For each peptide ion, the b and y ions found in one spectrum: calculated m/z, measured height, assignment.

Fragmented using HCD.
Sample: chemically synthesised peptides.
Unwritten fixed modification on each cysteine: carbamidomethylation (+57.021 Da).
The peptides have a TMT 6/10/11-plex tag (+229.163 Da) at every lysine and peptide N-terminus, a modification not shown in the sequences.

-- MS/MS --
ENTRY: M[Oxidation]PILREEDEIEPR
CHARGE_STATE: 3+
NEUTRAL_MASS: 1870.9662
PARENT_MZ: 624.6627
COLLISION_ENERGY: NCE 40
175.1190;0.240 = y1,272.1717;1.000 = y2,377.2056;0.050 = b1,401.2143;0.020 = y3,514.2984;0.080 = y4,587.3424;0.020 = b3,
615.3235;0.030 = b8(2+),643.3409;0.170 = y5,679.8448;0.030 = b9(2+),748.3912;0.120 = y12(2+),758.3679;0.060 = y6,887.4105;0.050 = y7,
1016.4531;0.070 = y8

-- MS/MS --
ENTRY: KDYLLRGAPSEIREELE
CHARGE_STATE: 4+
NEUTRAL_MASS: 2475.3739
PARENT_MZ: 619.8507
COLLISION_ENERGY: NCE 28
148.0604;0.270 = y1,261.1445;0.060 = y2,294.2177;0.110 = b1(2+),351.7312;1.000 = b2(2+),416.6007;0.170 = b6(3+),433.2628;0.080 = b3(2+),
435.6079;0.050 = b7(3+),459.2869;0.090 = b8(3+),546.3469;0.050 = b5(2+),551.2748;0.090 = y9(2+),563.6627;0.560 = b11(3+),601.3574;0.140 = b12(3+),
739.4195;0.080 = b15(3+),777.1142;0.200 = b16(3+),788.4149;0.160 = y6,887.9703;0.370 = y15(2+),945.4838;0.090 = y16(2+)

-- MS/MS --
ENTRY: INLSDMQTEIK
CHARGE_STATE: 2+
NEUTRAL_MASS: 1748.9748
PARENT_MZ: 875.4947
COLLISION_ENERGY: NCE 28
343.2543;0.680 = b1,376.2757;0.820 = y1,457.2972;0.200 = b2,489.3598;0.430 = y2,570.3813;0.370 = b3,618.4024;0.150 = y3,
657.4133;0.260 = b4,719.4501;0.200 = y4,772.4402;1.000 = b5,847.5087;0.190 = y5,978.5491;0.490 = y6,1031.5393;0.250 = b7,
1093.5760;0.240 = y7,1180.6082;0.390 = y8,1261.6295;0.230 = b9,1374.7136;0.340 = b10,1407.7351;0.450 = y10

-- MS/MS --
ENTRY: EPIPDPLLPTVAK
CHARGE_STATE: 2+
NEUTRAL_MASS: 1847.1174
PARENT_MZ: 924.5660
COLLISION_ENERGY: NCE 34
359.2128;0.820 = b1,376.2757;0.200 = y1,447.3128;0.210 = y2,456.2656;0.180 = b2,534.3549;0.040 = y8(2+),546.3813;0.080 = y3,
569.3496;0.670 = b3,640.3948;0.080 = y10(2+),647.4290;0.020 = y4,666.4024;0.010 = b4,744.4817;1.000 = y5,781.4293;0.870 = b5,
857.5658;0.110 = y6,970.6498;0.020 = y7,991.5662;0.090 = b7,1067.7026;0.740 = y8,1104.6503;0.190 = b8,1182.7295;0.030 = y9,
1279.7823;0.330 = y10,1302.7506;0.010 = b10,1392.8663;0.010 = y11,1401.8191;0.010 = b11,1472.8562;0.010 = b12,1489.9192;0.090 = y12

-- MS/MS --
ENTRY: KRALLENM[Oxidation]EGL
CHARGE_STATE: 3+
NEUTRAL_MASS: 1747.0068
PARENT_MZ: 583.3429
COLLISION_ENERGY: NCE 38
132.1019;0.300 = y1,189.1234;0.310 = y2,318.1660;0.010 = y3,372.2682;0.030 = b2(2+),407.7868;0.020 = b3(2+),464.3288;0.060 = b4(2+),
520.8708;0.080 = b5(2+),585.3922;0.330 = b6(2+),642.4136;1.000 = b7(2+),715.9313;0.110 = b8(2+),780.4526;0.070 = b9(2+),808.9634;0.050 = b10(2+)

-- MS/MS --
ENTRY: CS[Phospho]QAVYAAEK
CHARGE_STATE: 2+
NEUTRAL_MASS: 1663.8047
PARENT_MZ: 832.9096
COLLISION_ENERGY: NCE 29
376.2757;0.810 = y1,390.2009;0.550 = b1,505.3183;0.340 = y2,557.1992;0.190 = b2,576.3555;0.460 = y3,647.3926;0.510 = y4,
685.2578;0.070 = b3,756.2949;0.310 = b4,810.4559;1.000 = y5,855.3633;0.440 = b5,909.5243;0.470 = y6,980.5614;0.360 = y7,
1018.4266;0.180 = b6,1089.4637;0.090 = b7,1108.6200;0.480 = y8,1289.5435;0.120 = b9

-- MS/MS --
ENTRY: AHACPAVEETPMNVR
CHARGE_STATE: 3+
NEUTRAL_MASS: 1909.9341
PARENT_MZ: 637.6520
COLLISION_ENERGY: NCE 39
175.1190;0.200 = y1,219.6367;0.190 = b2(2+),255.1553;0.090 = b3(2+),274.1874;0.040 = y2,301.2073;0.120 = b1,308.6654;0.070 = y5(2+),
335.1706;1.000 = b4(2+),383.6970;0.170 = b5(2+),388.2303;0.040 = y3,419.2156;0.500 = b6(2+),438.2662;0.520 = b2,468.7498;0.040 = b7(2+),
509.3033;0.530 = b3,519.2708;0.050 = y4,533.2711;0.050 = b8(2+),616.3235;0.540 = y5,669.3340;0.540 = b4,717.3712;0.310 = y6,
837.4239;0.110 = b6,846.4138;0.320 = y7,975.4564;0.490 = y8,1074.5248;0.260 = y9,1145.5619;0.100 = y10,1242.6147;0.150 = y11

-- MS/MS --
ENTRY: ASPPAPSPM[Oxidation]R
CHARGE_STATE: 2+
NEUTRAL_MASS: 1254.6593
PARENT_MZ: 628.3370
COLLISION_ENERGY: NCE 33
175.1190;0.270 = y1,301.2073;0.590 = b1,388.2393;1.000 = b2,419.2071;0.030 = y3,434.7209;0.140 = y8(2+),478.2369;0.020 = y9(2+),
485.2921;0.030 = b3,603.2919;0.070 = y5,653.3820;0.440 = b5,750.4348;0.010 = b6,771.3818;0.080 = y7,837.4668;0.200 = b7,
868.4346;0.250 = y8,955.4666;0.120 = y9,1081.5549;0.020 = b9

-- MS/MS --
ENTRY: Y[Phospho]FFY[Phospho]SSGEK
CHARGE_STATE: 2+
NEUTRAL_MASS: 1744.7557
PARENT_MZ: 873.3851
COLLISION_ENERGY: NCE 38
376.2757;1.000 = y1,473.1999;0.710 = b1,505.3183;0.110 = y2,562.3398;0.190 = y3,620.2683;0.230 = b2,649.3718;0.200 = y4,
736.4039;0.260 = y5,767.3367;0.180 = b3,979.4335;0.060 = y6,1010.3663;0.110 = b4,1097.3984;0.050 = b5,1126.5020;0.120 = y7,
1273.5703;0.200 = y8,1370.4945;0.100 = b8

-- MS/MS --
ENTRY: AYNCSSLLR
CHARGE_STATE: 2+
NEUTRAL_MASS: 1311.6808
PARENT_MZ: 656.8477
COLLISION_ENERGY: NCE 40
175.1190;1.000 = y1,288.2030;0.110 = y2,301.2073;0.430 = b1,368.1945;0.030 = y6(2+),401.2871;0.070 = y3,464.2707;0.260 = b2,
488.3191;0.060 = y4,575.3511;0.070 = y5,578.3136;0.250 = b3,735.3818;0.070 = y6,738.3442;0.120 = b4,825.3763;0.170 = b5,
849.4247;0.070 = y7,912.4083;0.270 = b6,1012.4880;0.080 = y8,1025.4923;0.050 = b7

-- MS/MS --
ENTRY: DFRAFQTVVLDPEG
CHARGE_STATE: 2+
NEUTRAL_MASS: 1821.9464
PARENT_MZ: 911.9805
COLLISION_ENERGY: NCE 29
302.1347;0.230 = y3,345.1971;0.040 = b1,417.1616;0.050 = y4,548.2928;0.020 = b7(2+),597.8271;0.100 = b8(2+),647.3613;0.160 = b9(2+),
703.9033;0.100 = b10(2+),761.4168;1.000 = b11(2+),809.9432;0.010 = b12(2+),874.4645;0.040 = b13(2+),1194.6469;0.010 = b8,1293.7153;0.030 = b9,
1406.7993;0.020 = b10,1521.8263;0.060 = b11

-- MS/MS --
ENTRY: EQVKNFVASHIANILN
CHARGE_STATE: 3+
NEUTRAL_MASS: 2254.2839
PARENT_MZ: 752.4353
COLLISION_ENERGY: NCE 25
246.1448;0.091 = y2,473.2718;0.182 = y4,544.3090;0.091 = y5,652.3923;0.182 = b7(2+),687.9109;0.364 = b8(2+),731.4269;0.273 = b9(2+),
799.9564;1.000 = b10(2+),856.4984;0.909 = b11(2+),892.0170;0.546 = b12(2+),949.0385;0.273 = b13(2+),1005.5804;0.182 = b14(2+)